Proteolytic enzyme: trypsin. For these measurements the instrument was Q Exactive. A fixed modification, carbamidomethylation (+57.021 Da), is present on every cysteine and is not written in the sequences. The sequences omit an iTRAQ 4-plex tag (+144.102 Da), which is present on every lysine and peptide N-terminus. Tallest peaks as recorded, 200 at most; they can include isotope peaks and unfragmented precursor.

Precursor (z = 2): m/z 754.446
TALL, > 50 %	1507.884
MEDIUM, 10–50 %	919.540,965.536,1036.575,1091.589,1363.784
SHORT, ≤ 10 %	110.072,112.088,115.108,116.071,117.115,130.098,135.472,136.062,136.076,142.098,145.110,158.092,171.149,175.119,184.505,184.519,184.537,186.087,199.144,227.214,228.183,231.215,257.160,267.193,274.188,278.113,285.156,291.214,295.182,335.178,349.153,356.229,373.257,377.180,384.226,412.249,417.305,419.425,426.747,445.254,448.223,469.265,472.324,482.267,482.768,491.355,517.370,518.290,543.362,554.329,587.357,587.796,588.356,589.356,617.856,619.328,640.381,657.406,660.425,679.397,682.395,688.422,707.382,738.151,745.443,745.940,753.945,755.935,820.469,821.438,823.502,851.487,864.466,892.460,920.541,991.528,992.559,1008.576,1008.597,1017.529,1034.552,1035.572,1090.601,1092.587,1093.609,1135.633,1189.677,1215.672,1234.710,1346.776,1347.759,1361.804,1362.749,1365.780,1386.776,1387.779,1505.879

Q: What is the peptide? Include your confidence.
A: KGDVYNAVVVR, almost certain, 99%

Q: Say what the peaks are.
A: y1 175.119, y2 274.188, y3 373.257, y4 472.324, y5 543.362, y6 657.406, y7 820.469, y8 919.540, y9 1034.552, y10 1091.589, b1 417.305, b3 589.356, b4 688.422, b5 851.487, b6 965.536, b7 1036.575, b8 1135.633, b9 1234.710, b9 2+ 617.856, y1-NH3 158.092, y2-NH3 257.160, y3-NH3 356.229, y6-NH3 640.381, y9-NH3 1017.529, a4 660.425, a7 1008.576, parent-H2O 2+ 745.443, parent-NH3 2+ 745.940, parent 1507.884, internal NAV 285.156, internal YNA 349.153, internal VYN 377.180, internal NAVV 384.226, internal VYNA 448.223, immonium R-NH3 112.088, immonium Y 136.076, tag ion 145.110, tag reporter 115.108, tag reporter 117.115, y8 13C 920.541, y10 13C 1092.587

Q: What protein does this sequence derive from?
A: Large ribosomal subunit protein uL14 (rplN, Q5F5T7), residues 54 to 64.

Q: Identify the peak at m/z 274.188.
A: The ion y2 accounts for m/z 274.188: the last 2 residues (VR), charge 1+.

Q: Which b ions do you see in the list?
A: b1, b3, b4, b5, b6, b7, b8 and b9.

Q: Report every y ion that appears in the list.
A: y1, y2, y3, y4, y5, y6, y7, y8, y9 and y10.